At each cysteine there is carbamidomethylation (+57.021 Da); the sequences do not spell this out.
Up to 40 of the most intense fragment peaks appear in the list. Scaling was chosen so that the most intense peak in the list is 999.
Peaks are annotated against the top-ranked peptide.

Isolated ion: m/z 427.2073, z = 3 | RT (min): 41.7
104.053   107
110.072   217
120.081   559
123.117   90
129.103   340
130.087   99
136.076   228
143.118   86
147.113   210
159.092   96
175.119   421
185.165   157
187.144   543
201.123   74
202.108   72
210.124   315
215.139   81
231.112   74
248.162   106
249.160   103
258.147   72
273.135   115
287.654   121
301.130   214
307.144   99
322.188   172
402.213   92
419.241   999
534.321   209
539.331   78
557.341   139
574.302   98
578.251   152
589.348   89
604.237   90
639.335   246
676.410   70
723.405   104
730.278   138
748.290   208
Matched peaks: 175.119 y1, 322.188 y2, 419.241 y3, 210.124 y3^2, 589.348 y5, 301.130 b2, 604.237 b5, 748.290 b7, 402.213 y3-NH3, 730.278 b7-H2O, 273.135 a2, 258.147 int SGL, 110.072 H immonium, 120.081 F immonium, 136.076 Y immonium
Possible sequences:
- HYSTDSGLPFR - 0.99
Elemental formula: C57H82N16O18 | Error: +0.6 ppm | Explained intensity: 53% | Source protein: AMP-dependent synthetase/ligase domain-containing protein (Esi_0048_0008, D7G2J8) | Location: 180-190

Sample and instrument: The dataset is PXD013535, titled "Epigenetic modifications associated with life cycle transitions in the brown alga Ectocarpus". The sample was sourced from Ectocarpus siliculosus. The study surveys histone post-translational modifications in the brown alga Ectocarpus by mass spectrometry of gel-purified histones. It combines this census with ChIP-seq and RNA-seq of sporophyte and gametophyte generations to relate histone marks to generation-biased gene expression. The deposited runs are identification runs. The sample: strain: Ec32; material: histones from isolated nuclei; extract: acid-extracted histones, SDS-PAGE gel band, protease digest. Peptides were generated by digestion with trypsin. Spectra were recorded on Q Exactive HF-X using HCD fragmentation.